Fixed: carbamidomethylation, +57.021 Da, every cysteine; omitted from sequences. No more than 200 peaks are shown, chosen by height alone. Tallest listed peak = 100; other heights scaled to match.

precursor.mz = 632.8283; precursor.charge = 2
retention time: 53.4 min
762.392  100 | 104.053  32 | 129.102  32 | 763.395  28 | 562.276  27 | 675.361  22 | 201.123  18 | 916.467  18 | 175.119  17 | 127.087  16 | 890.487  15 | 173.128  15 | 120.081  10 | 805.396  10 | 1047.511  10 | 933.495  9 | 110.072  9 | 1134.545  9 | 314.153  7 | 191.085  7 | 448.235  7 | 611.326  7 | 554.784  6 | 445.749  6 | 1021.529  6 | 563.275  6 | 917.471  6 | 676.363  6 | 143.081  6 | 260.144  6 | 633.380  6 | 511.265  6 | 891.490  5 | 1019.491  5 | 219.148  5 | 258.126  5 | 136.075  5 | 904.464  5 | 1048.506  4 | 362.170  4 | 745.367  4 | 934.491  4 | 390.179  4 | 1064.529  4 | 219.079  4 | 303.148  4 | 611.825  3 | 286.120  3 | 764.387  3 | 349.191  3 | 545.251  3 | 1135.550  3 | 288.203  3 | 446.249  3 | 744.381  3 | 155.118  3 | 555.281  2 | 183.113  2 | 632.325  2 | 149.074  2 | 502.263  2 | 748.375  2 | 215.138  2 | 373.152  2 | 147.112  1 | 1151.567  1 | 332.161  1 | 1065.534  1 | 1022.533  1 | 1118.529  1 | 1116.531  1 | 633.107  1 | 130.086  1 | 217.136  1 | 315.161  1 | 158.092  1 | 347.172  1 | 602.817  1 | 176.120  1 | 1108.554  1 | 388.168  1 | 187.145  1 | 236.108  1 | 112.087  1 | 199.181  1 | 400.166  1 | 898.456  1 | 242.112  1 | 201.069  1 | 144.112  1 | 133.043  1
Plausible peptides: {"LSMK[+43.0058]SINCIR": "fairly high"}
PTMs: carbamylation on K4
Molecular formula: C51H93N17O16S2
Calculated mass: 1263.6428 Da
Matched intensity: 64%
Bond coverage: 9 of 9
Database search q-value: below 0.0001
Measured neutral mass: 1263.642 Da
Annotation:
y1 175.119
y2 288.203
y3 448.235
y4 562.276
y5 675.361
y6 762.392
y7 933.495
y8 1064.529
y9 1151.567
b2 201.123
b3 332.161
y1-17 158.092
y4-17 545.251
y6-18 744.381
y6-17 745.367
y7-17 916.467
y8-17 1047.511
y9-17 1134.545
b2-18 183.113
b3-18 314.153
a2 173.128
internal SM-28 191.085
internal SM-18 201.069
internal SM 219.079
internal MK[+43.0058] 303.148
internal INC 388.168
internal SMK[+43.0058] 390.179
imm(M) 104.053
imm(R-17) 112.087
imm(C(cam)) 133.043
y1 13C 176.120
y4 13C 563.275
y5 13C 676.363
y6 13C 763.395
y7-17 13C 917.471
y7 13C 934.491
y8-17 13C 1048.506
y8 13C 1065.534
y9-17 13C 1135.550

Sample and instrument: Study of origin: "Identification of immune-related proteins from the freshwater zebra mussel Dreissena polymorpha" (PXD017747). The sample was taken from Dreissena polymorpha. The digestion used trypsin. Spectra were acquired on Q Exactive HF.